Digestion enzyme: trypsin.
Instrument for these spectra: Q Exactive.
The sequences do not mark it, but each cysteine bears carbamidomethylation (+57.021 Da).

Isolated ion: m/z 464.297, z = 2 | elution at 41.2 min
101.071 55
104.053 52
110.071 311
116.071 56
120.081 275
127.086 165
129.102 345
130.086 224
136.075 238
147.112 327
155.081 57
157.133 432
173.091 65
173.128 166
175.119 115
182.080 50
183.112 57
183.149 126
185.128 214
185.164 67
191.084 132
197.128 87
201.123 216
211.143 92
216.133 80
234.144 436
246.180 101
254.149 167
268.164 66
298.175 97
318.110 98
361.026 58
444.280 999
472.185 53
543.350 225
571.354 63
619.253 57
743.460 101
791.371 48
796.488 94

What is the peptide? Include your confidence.
IATVVPISK
Reliability: almost certain, 99%

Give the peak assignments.
y1-18 = 129.102; y1-17 = 130.086; y1 = 147.112; int AT-18 = 155.081; a2 = 157.133; int AT = 173.091; int TV-28 = 173.128; int TV-18 = 183.112; int PI-28 = 183.149; b2 = 185.128; int VP = 197.128; int TV = 201.123; int PI = 211.143; y2-18 = 216.133; y2 = 234.144; b3-18 = 268.164; int PIS = 298.175; y4 = 444.280; y5 = 543.350; y7 = 743.460; y8-18 = 796.488